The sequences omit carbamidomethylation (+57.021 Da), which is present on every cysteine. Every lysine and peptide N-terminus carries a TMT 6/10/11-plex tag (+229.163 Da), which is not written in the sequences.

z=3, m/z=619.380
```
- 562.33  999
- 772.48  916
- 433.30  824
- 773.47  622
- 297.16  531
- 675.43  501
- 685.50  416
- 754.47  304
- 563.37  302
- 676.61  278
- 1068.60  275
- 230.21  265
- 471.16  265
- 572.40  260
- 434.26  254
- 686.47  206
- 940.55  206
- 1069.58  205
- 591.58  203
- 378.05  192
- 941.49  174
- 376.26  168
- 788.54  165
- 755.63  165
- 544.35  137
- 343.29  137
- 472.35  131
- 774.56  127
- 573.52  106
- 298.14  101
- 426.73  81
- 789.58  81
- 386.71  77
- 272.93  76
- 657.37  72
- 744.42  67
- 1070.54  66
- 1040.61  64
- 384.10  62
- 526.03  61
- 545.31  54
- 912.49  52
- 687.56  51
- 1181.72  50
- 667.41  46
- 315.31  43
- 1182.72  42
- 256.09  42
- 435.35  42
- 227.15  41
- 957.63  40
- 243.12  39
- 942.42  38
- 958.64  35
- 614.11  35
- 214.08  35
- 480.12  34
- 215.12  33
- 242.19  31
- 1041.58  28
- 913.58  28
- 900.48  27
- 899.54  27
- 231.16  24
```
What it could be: {"LQTLSPAQLLEGK": "almost certain"}
PTMs: only the fixed ones; Molecular formula: C78[13C]8H148N18[15N]2O24; Monoisotopic mass: 1855.1184 Da; Backbone bonds with an ion: 10 of 12; Species: Mus musculus; Residues whose order the peaks leave open: Q2-T3, P6-A7
Ions assigned:
| m/z | ion |
|---|---|
| 562.33 | y3 |
| 772.48 | b5 |
| 433.30 | y2 |
| 675.43 | y4 |
| 685.50 | b4 |
| 754.47 | b5-H2O |
| 563.37 | y3 M+1 |
| 676.61 | y4 M+1 |
| 1068.60 | b8 |
| 471.16 | b7 2+ or b2 |
| 572.40 | b3 |
| 434.26 | y2 M+1 |
| 686.47 | b4 M+1 |
| 940.55 | b7 |
| 1069.58 | b8 M+1 |
| 591.58 | b9 2+ |
| 376.26 | y1 |
| 788.54 | y5 |
| 755.63 | b5-H2O M+1 |
| 544.35 | a3 or y3-H2O |
| 343.29 | b1 |
| 573.52 | b3 M+1 |
| 426.73 | b6-H2O 2+ or b6-NH3 2+ |
| 789.58 | y5 M+1 |
| 1181.72 | b9 |
| 667.41 | b4-H2O |
| 315.31 | a1 |
| 1182.72 | b9 M+1 |
| 899.54 | y6-NH3 |

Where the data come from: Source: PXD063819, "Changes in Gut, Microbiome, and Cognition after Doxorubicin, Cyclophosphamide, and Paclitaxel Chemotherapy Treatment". The sample under study is from Mus musculus. Protease: trypsin. MS used: Orbitrap Eclipse. The fragment scans are low resolution (about ±0.5 m/z).